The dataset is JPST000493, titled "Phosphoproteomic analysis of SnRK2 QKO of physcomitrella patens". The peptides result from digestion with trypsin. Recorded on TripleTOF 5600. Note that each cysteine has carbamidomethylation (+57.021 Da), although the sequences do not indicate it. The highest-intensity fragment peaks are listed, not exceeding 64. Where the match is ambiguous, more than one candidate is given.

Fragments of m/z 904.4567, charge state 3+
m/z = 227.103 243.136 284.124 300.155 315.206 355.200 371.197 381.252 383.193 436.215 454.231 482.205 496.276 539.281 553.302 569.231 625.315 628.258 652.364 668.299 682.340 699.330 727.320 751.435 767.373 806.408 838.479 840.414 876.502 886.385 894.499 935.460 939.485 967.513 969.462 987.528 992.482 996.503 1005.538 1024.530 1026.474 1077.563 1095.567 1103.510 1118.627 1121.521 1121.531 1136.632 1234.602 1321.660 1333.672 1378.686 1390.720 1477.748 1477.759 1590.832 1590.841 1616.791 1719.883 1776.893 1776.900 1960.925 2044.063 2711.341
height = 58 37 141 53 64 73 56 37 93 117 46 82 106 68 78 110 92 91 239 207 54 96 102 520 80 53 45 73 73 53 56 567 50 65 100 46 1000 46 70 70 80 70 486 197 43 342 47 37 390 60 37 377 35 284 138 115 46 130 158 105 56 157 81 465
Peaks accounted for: 315.206: y3 +PAK | 482.205: y4 +S[Phospho] | 569.231: y5 +S | 668.299: y6 +V | 767.373: y7 +V | 935.460: y9 +PA | 992.482: y10 +G | 1121.521: y11 +E | 1234.602: y12 +I | 1333.672: y13 +V | 1390.720: y14 +G | 1616.791: y16 +PE | 1960.925: y20 | 371.197: b4 | 539.281: b6 +PA | 652.364: b7 +L | 751.435: b8 +V | 838.479: b9 +S | 967.513: b10 +E | 1024.530: b11 +G | 1095.567: b12 +A | 1321.660: b14 +PE | 1378.686: b15 +G | 1477.759: b16 +V | 1590.841: b17 +I | 1719.883: b18 +E | 1776.900: b19 +G | 2044.063: b22 +PAV | 894.499: y10-H3PO4 | 1103.510: y11-H2O | 1136.632: y12-H3PO4 | 1077.563: b12-H2O | 2711.341: prec | 227.103: internal PE | 243.136: internal IE | 284.124: internal DPA | 300.155: internal IEG | 381.252: internal PALV | 383.193: internal VDPA | 496.276: internal PEGVI
Proposed sequence: VGVDPALVSEGAPEGVIEGPAVVSS[Phospho]PAK
Match probability: 95%
Modifications: phosphorylation on S25 | Calculated monoisotopic mass: 2710.3466 Da | Mass error: +0.6 ppm | Matched intensity: 78% | Bond coverage: 19 of 27 | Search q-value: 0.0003 | Neutral mass: 2710.348 Da | Residues whose order the peaks leave open: V1-D4, P5-A6, P13-E14, P20-A21, P26-K28